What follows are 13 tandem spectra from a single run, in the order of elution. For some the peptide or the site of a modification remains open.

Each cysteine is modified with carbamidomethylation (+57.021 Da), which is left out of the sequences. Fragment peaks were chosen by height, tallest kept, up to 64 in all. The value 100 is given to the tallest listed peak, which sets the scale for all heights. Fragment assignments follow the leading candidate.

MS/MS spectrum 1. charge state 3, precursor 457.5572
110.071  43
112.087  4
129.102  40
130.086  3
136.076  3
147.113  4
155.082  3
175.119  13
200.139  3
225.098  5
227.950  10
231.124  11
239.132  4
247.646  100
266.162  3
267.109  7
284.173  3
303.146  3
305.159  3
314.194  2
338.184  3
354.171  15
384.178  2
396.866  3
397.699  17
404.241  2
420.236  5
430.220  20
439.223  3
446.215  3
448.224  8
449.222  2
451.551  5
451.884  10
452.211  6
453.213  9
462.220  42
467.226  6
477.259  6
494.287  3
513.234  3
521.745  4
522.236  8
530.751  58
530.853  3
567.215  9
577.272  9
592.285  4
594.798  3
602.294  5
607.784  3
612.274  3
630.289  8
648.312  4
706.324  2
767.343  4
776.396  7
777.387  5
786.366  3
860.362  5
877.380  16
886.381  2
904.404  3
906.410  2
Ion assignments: H immonium = 110.071, R-NH3 immonium = 112.087, Y immonium = 136.076, a2 = 155.082, y1 = 175.119, int AK = 200.139, y3-NH3++ = 239.132, y3++ = 247.646, int KH = 266.162, int HE = 267.109, y4++ = 305.159, y2-NH3 = 314.194, y8+++ = 354.171, y9+++ = 396.866, y6++ = 397.699, b4-H2O = 430.220, p-H2O+++ = 451.551, p-NH3+++ = 451.884, y7-H2O++ = 453.213, y7++ = 462.220, y3-NH3 = 477.259, y3 = 494.287, y8-H2O++ = 521.745, y8-NH3++ = 522.236, y8++ = 530.751, b5 = 577.272, y4-NH3 = 592.285, y9++ = 594.798, b6 = 648.312, y5-NH3 = 706.324, b8-NH3 = 860.362, b8 = 877.380, y7-NH3 = 906.410
Candidate: [-17.0265]-QAKHEANDYRR
Chance of being right: 99%
Explained intensity: 71%
Protein: Glial fibrillary acidic protein (Gfap, P03995)
Protein positions: 274-284
Observed mass: 1369.650 Da

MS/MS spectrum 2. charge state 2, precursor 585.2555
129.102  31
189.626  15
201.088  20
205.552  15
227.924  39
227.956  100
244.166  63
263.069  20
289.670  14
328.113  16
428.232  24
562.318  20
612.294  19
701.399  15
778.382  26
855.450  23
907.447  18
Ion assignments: y1-H2O = 129.102, b2 = 263.069, b3-CH4SO = 328.113, y6 = 562.318, y8 = 778.382, y9 = 907.447
Candidate: M[+15.9949]DETDASSAVK
Chance of being right: 80%
Also possible: anything else (20%)
Observed mass: 1168.496 Da

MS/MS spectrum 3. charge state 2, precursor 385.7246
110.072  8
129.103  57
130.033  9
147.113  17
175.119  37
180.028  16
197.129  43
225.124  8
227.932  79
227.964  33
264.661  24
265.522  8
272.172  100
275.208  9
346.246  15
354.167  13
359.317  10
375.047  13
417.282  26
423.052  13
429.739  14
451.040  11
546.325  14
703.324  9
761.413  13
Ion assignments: y1-H2O = 129.103, y1 = 147.113, a2 = 197.129, b2 = 225.124, y5-H2O++ = 264.661, y2 = 275.208, y3 = 346.246, b3 = 354.167, y4 = 417.282, y5 = 546.325
Candidate: [-17.0265]-QLEAAKK
Chance of being right: 90%
Explained intensity: 38%
Observed mass: 769.435 Da

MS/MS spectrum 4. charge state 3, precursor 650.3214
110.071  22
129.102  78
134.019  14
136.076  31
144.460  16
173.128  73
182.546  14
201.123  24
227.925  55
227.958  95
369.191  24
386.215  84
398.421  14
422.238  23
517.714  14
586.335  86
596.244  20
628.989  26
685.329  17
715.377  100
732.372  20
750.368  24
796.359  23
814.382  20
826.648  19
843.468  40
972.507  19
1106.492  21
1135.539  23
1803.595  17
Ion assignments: H immonium = 110.071, Y immonium = 136.076, a2 = 173.128, b2 = 201.123, y3-NH3 = 369.191, y3 = 386.215, y7++ = 422.238, y5 = 586.335, b5-H2O = 596.244, p-CH4SO+++ = 628.989, y6 = 715.377, b7-H2O = 796.359, b7 = 814.382, y7 = 843.468, y8 = 972.507, b9 = 1106.492
Candidate: TVEHM[+15.9949]TVYEKESIPNR
Chance of being right: 90%
Explained intensity: 60%
Protein: Glycerophosphocholine cholinephosphodiesterase ENPP6 (Enpp6, Q8BGN3)
Protein positions: 292-307
Observed mass: 1947.942 Da

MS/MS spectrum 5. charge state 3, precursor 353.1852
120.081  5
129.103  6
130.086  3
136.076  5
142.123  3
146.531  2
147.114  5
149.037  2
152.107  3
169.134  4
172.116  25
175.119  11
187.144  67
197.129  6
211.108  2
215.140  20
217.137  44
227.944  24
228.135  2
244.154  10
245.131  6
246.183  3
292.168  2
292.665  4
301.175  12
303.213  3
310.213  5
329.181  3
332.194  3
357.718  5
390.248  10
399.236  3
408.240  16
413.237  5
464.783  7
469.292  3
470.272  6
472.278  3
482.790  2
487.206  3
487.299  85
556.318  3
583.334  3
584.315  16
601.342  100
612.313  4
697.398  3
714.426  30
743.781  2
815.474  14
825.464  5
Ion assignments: no ion series assigned
Candidate: unknown
Observed mass: 1056.534 Da
Seems to contain ions of: MLTINPSKR, 3+, precursor 353.87. Ions: y1 = 175.119, b2 = 245.131, y2 = 303.213, y3 = 390.248, y4 = 487.299, y5 = 601.342, y6 = 714.426, y7 = 815.474

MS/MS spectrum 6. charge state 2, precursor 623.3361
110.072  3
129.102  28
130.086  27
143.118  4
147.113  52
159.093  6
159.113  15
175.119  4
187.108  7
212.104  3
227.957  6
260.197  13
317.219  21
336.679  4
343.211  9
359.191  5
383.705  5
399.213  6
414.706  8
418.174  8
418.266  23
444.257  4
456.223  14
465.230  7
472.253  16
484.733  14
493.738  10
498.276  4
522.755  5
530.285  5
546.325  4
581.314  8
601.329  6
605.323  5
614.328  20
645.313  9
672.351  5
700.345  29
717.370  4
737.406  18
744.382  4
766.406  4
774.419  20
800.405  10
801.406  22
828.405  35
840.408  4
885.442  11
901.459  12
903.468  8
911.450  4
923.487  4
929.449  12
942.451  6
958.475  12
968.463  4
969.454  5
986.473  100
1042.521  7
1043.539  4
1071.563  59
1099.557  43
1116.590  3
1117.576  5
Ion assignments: y1-H2O = 129.102, y1-NH3 = 130.086, y1 = 147.113, a2 = 159.113, b2 = 187.108, y2 = 260.197, int ACVS = 418.174, a4 = 444.257, b4 = 472.253, b9-H2O++ = 484.733, b9++ = 493.738, y9++ = 530.285, p-H2O++ = 614.328, y7 = 774.419, a9 = 958.475, b9-H2O = 968.463, b9-NH3 = 969.454, b9 = 986.473, a10 = 1071.563, b10 = 1099.557
Candidate: VSERPACVSLK
Chance of being right: 55%
Also possible: anything else (45%)
Observed mass: 1244.658 Da

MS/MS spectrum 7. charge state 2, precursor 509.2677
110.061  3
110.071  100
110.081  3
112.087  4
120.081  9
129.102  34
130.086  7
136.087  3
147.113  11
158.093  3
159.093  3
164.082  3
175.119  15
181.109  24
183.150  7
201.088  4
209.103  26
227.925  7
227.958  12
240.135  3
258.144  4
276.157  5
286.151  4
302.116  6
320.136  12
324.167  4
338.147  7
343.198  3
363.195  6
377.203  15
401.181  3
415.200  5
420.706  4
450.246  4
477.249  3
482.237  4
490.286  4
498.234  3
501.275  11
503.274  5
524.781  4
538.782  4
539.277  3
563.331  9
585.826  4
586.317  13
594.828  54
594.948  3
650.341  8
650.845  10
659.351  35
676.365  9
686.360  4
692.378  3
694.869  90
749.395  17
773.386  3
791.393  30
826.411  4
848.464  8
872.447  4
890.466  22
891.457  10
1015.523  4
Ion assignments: no ion series assigned
Candidate: no peptide assigned
Observed mass: 1016.521 Da
Seems to contain ions of: HAEPSRVGELFQR, 3+, precursor 509.27. Ions: y1 = 175.119, b2 = 209.103, b3 = 338.147, y3 = 450.246, y4 = 563.331, y5 = 692.378, y6 = 749.395, y7 = 848.464

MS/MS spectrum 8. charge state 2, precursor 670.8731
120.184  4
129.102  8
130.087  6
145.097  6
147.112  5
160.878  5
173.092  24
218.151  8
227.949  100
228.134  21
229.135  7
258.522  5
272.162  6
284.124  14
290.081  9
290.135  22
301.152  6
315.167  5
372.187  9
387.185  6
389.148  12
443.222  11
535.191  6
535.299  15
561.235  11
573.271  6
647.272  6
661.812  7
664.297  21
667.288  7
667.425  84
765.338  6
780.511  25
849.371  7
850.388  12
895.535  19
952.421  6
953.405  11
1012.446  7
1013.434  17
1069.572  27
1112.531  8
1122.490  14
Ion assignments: y1-H2O = 129.102, y1-NH3 = 130.087, a2 = 145.097, y1 = 147.112, b2 = 173.092, int ICD = 389.148, b5 = 561.235, y6 = 667.425, y7 = 780.511, y8 = 895.535
Candidate: TAICDIPPRGLK
Chance of being right: 90%
Explained intensity: 32%
Protein: Tubulin beta chain-like (LOC101699451, A0AAX6QPG3)
Protein positions: 154-165
Observed mass: 1339.732 Da

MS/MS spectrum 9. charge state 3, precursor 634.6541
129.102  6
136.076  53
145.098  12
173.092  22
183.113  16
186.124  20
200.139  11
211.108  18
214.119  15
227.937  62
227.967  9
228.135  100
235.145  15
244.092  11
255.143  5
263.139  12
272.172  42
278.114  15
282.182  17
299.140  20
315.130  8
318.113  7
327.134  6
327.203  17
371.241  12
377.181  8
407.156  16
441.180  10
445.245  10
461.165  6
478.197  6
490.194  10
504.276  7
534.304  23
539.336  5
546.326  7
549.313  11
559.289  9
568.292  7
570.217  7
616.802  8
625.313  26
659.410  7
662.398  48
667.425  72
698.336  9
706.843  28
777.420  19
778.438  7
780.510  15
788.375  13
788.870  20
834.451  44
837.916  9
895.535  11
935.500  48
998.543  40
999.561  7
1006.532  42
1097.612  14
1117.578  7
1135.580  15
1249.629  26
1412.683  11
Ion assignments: no ion series assigned
Candidate: no confident match
Observed mass: 1900.940 Da

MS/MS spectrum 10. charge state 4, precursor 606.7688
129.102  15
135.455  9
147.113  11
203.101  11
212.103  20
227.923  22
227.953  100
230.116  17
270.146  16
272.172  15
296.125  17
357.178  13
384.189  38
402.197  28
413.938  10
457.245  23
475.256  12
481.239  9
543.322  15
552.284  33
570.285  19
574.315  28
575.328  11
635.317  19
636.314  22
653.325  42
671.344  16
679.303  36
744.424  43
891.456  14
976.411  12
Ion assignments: no ion series assigned
Candidate: none found
Observed mass: 2423.046 Da

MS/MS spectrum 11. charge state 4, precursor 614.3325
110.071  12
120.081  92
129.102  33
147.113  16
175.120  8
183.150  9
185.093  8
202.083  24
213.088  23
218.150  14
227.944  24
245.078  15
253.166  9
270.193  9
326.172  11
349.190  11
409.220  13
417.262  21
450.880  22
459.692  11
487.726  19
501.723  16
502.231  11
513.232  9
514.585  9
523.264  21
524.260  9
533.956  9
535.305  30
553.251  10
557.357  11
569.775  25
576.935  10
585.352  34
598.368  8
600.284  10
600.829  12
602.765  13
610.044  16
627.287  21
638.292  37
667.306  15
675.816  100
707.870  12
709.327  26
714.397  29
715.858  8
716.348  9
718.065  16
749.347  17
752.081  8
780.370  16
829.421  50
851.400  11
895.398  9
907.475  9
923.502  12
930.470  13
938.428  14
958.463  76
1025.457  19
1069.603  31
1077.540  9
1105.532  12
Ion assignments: no ion series assigned
Candidate: unidentified
Observed mass: 2453.301 Da

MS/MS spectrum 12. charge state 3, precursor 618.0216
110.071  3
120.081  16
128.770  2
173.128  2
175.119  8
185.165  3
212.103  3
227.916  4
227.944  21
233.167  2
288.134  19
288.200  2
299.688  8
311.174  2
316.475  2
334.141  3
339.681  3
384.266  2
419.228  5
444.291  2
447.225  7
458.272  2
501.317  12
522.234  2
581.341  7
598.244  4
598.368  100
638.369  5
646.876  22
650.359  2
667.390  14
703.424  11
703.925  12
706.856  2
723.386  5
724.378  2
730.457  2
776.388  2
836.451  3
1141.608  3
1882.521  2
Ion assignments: no ion series assigned
Candidate: no confident match
Observed mass: 1851.043 Da

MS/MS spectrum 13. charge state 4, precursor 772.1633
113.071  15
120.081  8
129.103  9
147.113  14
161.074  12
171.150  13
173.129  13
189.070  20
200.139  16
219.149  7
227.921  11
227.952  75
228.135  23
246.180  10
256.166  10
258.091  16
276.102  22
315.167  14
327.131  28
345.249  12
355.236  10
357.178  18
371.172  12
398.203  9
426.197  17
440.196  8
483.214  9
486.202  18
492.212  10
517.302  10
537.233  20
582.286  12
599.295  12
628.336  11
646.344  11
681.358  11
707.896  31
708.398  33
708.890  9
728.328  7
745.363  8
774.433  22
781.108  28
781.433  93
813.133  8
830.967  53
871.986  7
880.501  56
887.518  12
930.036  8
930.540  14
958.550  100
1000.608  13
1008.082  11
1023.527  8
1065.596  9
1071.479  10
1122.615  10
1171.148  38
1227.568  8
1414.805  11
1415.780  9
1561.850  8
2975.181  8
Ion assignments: F immonium = 120.081, y1-H2O = 129.103, y1 = 147.113, a2 = 161.074, y3++ = 173.129, b2 = 189.070, int LN-CO = 200.139, int LN = 228.135, y2 = 246.180, int VGV = 256.166, b3-H2O = 258.091, b3 = 276.102, int SLN = 315.167, int PDN = 327.131, y3 = 345.249, int VGVV = 355.236, int NLE = 357.178, b4-H2O = 371.172, int PDNV = 426.197, b5-NH3 = 486.202, y5 = 517.302, int PDNVGV = 582.286, b6-NH3 = 599.295, y6-H2O = 628.336, y6 = 646.344, y13++ = 707.896, y13++ isotope = 708.398, b7-NH3 = 728.328, b7 = 745.363, y7 = 774.433, y22+++ = 781.108, y14++ = 781.433, y15++ = 830.967, y16-NH3++ = 871.986, y16++ = 880.501, y8 = 887.518, y17++ = 930.036, y17++ isotope = 930.540, y18++ = 958.550, y9 = 1000.608, y19++ = 1008.082, b10 = 1071.479, y21++ = 1122.615, y22++ = 1171.148, b12 = 1227.568, y13 = 1414.805, y14 = 1561.850
Candidate: GMSLNLEPDNVGVVVFGNDKLIKEGDVVK
Chance of being right: 99%
Explained intensity: 80%
Protein: ATP synthase F(1) complex subunit alpha, mitochondrial (Atp5f1a, Q03265)
Protein positions: 104-132
Observed mass: 3084.624 Da

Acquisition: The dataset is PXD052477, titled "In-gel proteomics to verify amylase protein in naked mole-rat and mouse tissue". Organisms in this study: Mus musculus and Heterocephalus glaber. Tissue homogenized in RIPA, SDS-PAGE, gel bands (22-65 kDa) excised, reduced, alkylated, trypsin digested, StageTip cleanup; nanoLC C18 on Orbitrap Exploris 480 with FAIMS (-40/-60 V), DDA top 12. Sample details: extract: in-gel tryptic digest. The proteins underwent trypsin digestion. Instrument: Orbitrap Exploris 480 (fragmentation by HCD).